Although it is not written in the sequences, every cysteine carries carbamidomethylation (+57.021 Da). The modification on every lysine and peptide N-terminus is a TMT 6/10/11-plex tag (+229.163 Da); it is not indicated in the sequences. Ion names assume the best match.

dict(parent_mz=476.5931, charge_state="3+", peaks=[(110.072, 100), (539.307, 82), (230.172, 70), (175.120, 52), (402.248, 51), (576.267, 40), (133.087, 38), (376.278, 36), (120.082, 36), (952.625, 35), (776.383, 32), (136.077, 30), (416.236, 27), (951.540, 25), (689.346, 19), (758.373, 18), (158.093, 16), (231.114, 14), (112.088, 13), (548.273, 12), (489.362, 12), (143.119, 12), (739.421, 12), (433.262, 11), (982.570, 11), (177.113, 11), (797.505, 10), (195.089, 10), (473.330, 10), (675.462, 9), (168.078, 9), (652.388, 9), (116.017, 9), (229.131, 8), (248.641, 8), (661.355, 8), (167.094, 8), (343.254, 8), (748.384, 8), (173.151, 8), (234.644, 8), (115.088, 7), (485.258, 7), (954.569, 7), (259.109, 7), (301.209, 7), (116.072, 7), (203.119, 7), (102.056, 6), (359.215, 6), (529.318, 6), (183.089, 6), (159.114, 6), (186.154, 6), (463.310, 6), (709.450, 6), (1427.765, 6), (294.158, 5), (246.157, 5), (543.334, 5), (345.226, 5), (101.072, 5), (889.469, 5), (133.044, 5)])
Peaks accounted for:
  175.120 y1
  246.157 y2
  345.226 y3
  402.248 y4
  539.307 y5
  652.388 y6
  739.421 y7
  301.209 b1
  416.236 b2
  576.267 b3
  689.346 b4
  776.383 b5
  889.469 b6
  158.093 y1-17
  229.131 y2-17
  758.373 b5-18
  548.273 a3
  661.355 a4
  1427.765 precursor
  167.094 int. HG-28
  195.089 int. HG
  294.158 int. HGV
  110.072 imm H
  112.088 imm R-17
  133.044 imm C(cam)
  230.172 cleaved tag
Proposed peptides:
- ADCLSIHGVAR, probability 99%
Mods: only the fixed ones
Backbone bonds with an ion: 10 of 10
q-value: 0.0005
Protein's organism: Cupriavidus necator
Measured neutral mass: 1426.757 Da
Residues whose order the peaks leave open: none

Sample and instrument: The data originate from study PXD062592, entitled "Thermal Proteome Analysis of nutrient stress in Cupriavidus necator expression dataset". Material from Cupriavidus necator H16 was analysed. Conditions of this sample: strain: H16; material: cells. Proteins were digested with trypsin. The measurements were made on Q Exactive. Charge deconvolution was applied to those fragments whose charge was readable.